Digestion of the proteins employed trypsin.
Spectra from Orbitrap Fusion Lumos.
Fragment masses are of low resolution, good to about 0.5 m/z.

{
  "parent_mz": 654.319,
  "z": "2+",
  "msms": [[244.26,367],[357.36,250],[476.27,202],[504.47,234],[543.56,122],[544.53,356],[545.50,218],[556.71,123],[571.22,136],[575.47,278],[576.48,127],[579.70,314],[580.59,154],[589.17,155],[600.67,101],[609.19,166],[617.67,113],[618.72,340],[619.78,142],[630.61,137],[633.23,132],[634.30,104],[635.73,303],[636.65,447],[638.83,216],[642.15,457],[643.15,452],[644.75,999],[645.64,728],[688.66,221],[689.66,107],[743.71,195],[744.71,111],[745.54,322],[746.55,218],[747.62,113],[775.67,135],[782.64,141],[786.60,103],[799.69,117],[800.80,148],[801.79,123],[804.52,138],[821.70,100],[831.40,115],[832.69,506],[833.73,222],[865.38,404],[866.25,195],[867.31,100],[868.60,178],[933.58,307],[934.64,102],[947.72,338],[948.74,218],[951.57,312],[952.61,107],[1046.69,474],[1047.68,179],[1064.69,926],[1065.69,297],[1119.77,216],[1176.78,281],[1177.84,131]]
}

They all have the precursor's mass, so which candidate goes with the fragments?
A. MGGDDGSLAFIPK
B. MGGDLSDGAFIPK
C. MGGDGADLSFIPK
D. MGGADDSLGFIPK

Answer A: MGGDDGSLAFIPK. Matched b and y ions stand at 16 for A, 12 for B, 10 for C and 11 for D.

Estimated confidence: 99%
Explained peaks:
b11 1064.69
y8 832.69
y2 244.26
y9 947.72
b10 951.57
b10-H2O 933.58
b11 isotope 1065.69
y12 1176.78
y5 575.47
y3 357.36
y4 504.47
y8 isotope 833.73
y6 688.66
y9 isotope 948.74
y11 1119.77
b5 476.27
y12^2 589.17
b9 804.52
y7 775.67
y12 isotope 1177.84
y5 isotope 576.48
b10 isotope 952.61
y6 isotope 689.66
b10-H2O isotope 934.64